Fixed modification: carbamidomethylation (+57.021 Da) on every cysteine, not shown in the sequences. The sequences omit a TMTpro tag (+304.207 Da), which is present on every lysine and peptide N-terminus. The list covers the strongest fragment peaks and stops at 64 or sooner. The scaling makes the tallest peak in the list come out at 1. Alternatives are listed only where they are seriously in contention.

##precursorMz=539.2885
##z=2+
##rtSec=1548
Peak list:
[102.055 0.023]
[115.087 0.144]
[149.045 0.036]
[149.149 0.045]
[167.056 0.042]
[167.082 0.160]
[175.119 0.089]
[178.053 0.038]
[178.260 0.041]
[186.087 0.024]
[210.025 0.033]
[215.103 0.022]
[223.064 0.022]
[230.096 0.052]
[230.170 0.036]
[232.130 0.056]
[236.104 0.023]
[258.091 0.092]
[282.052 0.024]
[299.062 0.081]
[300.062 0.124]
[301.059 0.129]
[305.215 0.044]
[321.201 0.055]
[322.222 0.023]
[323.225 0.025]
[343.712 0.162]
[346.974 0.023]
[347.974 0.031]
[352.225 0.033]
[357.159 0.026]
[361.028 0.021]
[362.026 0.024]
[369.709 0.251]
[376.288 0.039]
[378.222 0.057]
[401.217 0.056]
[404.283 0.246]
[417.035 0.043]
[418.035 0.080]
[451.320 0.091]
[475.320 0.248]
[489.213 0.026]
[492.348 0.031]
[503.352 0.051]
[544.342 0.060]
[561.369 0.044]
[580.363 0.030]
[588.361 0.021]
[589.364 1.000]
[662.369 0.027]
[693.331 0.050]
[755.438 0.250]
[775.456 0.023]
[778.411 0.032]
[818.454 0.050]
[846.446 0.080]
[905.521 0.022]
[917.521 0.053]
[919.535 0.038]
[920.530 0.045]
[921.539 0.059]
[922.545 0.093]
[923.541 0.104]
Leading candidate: VANPCVN, probability 75%
Observed mass: 1076.562 Da
Labelled peaks: 215.103 (y2-NH3) | 232.130 (y2) | 305.215 (intact tag) | 357.159 (PCV internal) | 376.288 (a1) | 404.283 (b1) | 475.320 (b2) | 489.213 (y4) | 561.369 (a3) | 589.364 (b3) | 818.454 (a5) | 846.446 (b5)

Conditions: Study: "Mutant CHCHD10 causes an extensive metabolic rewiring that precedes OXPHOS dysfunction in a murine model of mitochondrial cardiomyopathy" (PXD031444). Species sampled: Mus musculus. Recorded for this sample: material: heart. The digest was prepared with trypsin. Peptides were fragmented with HCD and the spectra were recorded on Orbitrap Fusion Lumos.